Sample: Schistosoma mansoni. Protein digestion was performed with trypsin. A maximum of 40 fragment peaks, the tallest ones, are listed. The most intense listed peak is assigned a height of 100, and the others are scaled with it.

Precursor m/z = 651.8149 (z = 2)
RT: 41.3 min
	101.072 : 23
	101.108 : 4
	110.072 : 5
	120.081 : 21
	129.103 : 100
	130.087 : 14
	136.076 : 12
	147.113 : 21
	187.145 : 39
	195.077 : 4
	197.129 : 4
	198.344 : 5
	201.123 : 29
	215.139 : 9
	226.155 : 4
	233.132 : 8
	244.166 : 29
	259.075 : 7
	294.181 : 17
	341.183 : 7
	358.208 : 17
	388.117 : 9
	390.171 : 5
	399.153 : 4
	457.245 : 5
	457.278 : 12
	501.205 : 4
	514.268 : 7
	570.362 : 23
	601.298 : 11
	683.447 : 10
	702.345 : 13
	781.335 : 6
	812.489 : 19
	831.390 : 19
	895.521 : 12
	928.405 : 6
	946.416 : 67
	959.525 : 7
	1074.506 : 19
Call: DLKDETSGYFK
P(correct): 99%
Modified residues: none | Calculated monoisotopic mass: 1301.6139 Da | Mass error: +1.0 ppm | Matched intensity: 57% | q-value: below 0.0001 | Protein match: Annexin (G4VI63) | Precursor neutral mass: 1301.615 Da | Order taken from the database: D1-L2
Fragment ions:
	101.072 : 23 (n/a)
	101.108 : 4 (K immonium)
	110.072 : 5 (n/a)
	120.081 : 21 (F immonium)
	129.103 : 100 (y1-H2O)
	130.087 : 14 (y1-NH3)
	136.076 : 12 (Y immonium)
	147.113 : 21 (y1)
	187.145 : 39 (n/a)
	195.077 : 4 (n/a)
	197.129 : 4 (n/a)
	198.344 : 5 (n/a)
	201.123 : 29 (a2)
	215.139 : 9 (n/a)
	226.155 : 4 (n/a)
	233.132 : 8 (n/a)
	244.166 : 29 (n/a)
	259.075 : 7 (n/a)
	294.181 : 17 (y2)
	341.183 : 7 (n/a)
	358.208 : 17 (n/a)
	388.117 : 9 (n/a)
	390.171 : 5 (n/a)
	399.153 : 4 (n/a)
	457.245 : 5 (y3)
	457.278 : 12 (n/a)
	501.205 : 4 (n/a)
	514.268 : 7 (y4)
	570.362 : 23 (n/a)
	601.298 : 11 (y5)
	683.447 : 10 (n/a)
	702.345 : 13 (y6)
	781.335 : 6 (n/a)
	812.489 : 19 (n/a)
	831.390 : 19 (y7)
	895.521 : 12 (n/a)
	928.405 : 6 (y8-H2O)
	946.416 : 67 (y8)
	959.525 : 7 (n/a)
	1074.506 : 19 (y9)
Probably co-isolated: TLQM(ox)EIIVNPK, charge 2, m/z 651.36; its peaks: b2 215.14, y2 244.17, y3 358.21, y4 457.28, y5 570.36, y6 683.45, y7 812.49, y8 959.53